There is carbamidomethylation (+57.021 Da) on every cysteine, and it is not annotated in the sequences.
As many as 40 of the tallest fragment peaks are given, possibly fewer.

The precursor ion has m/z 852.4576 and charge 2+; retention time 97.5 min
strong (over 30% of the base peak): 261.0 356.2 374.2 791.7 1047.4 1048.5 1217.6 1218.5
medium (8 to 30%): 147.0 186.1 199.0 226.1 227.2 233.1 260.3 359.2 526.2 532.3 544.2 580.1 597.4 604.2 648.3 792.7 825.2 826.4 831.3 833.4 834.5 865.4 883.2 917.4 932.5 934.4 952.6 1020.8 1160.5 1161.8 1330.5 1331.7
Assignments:
147.0 y1 +K
260.3 y2 +I
359.2 y3 +V
604.2 y5 +NM
831.3 y7 +NL
932.5 y8 +T
1047.4 y9 +D
1160.5 y10 +I
1217.6 y11 +G
1330.5 y12 +L
261.0 b2 +EM
374.2 b3 +L
544.2 b5 +LG
356.2 b3-H2O
526.2 b5-H2O
233.1 a2
1048.5 y9+i
1218.5 y11+i
1331.7 y12+i
Rank 1: EMLLGIDTNLNMVIK
Certainty: 0.99
Runners-up: none close
Monoisotopic mass: 1702.8998 Da
Mass error: +0.5 ppm
Explained intensity: 64%
Backbone bonds with an ion: 11 of 14
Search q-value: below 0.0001
Protein: Arginine deiminase (arcA, D6GTZ4)
Residues: 109-123

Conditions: Origin (species): Filifactor alocis. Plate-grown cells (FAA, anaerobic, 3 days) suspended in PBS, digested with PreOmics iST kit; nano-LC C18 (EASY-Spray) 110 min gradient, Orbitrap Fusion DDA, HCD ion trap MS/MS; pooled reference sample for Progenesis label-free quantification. Sample details: material: cells; medium: fastidious anaerobe agar; time: 3 days; extract: tryptic digest (PreOmics iST). Enzyme: trypsin. Mass spectrometer: Orbitrap Fusion. Fragmentation method: HCD. The fragment scans are low resolution (about ±0.5 m/z).